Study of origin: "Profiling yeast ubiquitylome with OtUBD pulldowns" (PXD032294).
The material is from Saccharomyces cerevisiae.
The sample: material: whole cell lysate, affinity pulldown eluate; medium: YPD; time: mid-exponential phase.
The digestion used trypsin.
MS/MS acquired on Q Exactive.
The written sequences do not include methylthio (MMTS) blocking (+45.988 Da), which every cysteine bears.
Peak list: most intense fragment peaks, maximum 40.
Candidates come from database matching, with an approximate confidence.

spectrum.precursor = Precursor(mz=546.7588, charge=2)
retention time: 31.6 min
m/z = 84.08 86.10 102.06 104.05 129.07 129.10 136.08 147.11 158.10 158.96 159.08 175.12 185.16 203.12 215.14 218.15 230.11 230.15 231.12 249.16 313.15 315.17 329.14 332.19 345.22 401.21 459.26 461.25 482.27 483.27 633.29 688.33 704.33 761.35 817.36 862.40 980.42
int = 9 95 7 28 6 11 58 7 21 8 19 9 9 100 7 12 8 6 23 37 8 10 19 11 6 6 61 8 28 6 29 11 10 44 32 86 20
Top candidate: MVTGAGDNTAR
Probability: 99%
PTMs: none
Formula: C42H73N15O17S
Calculated monoisotopic mass: 1091.5030 Da
Precursor mass error: +0.1 ppm
Bonds covered: 6 of 10
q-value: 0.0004
Protein: Ribosome assembly protein 4 (RSA4, P25382)
Position in protein: 159-169
Species: Saccharomyces cerevisiae
Order not shown by the fragments: M1-V2, G6-D7, N8-A10
Fragment matches: 175.12 y1 +R | 461.25 y4 +NTA | 633.29 y6 +GD | 704.33 y7 +A | 761.35 y8 +G | 862.40 y9 +T | 231.12 b2 +MV | 203.12 a2 | 230.11 internal TGA | 104.05 imm M